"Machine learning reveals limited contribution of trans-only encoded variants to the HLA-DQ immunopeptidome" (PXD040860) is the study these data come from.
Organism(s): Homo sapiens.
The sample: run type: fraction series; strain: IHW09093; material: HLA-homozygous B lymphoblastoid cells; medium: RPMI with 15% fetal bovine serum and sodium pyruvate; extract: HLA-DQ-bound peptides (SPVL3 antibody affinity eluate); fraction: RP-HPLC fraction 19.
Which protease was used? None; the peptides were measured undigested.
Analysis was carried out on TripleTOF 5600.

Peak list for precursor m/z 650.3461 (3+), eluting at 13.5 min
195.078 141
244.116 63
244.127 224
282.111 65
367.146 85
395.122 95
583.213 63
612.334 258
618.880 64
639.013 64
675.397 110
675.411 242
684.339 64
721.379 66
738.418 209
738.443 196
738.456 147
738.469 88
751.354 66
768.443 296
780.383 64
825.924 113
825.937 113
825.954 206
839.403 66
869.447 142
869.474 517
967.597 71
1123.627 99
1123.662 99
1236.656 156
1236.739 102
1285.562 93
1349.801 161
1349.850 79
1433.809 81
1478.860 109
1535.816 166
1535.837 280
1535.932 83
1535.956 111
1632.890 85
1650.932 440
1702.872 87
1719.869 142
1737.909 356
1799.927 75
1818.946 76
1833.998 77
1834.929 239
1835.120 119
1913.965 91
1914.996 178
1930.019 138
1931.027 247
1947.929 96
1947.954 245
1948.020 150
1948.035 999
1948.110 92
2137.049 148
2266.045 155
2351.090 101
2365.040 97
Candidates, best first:
  NPSDGELIRTQPQRLPQ | secure, 99%
Formula: C82H137N27O28
Error: +2.0 ppm
Matched intensity: 44%
Bonds covered: 10 of 16
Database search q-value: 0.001
Protein: MyoD family inhibitor domain-containing protein (MDFIC, Q9P1T7)
Residues: 64-80
Measured neutral mass: 1948.016 Da
Order not fixed by the main ion series: R9-Q11, P12-L15, P16-Q17
Matched peaks: y2 244.13; y6 738.42; y9 1123.63; y10 1236.74; y10++ 618.88; y11 1349.80; y11++ 675.41; y12 1478.86; y13 1535.84; y13++ 768.44; y14 1650.93; y14++ 825.95; y15 1737.91; y15++ 869.47; y16 1834.93; y16+++ 612.33; y6-NH3 721.38; y14-H2O 1632.89; y15-H2O 1719.87; b2-NH3 195.08; b3-NH3 282.11; b6-NH3 583.21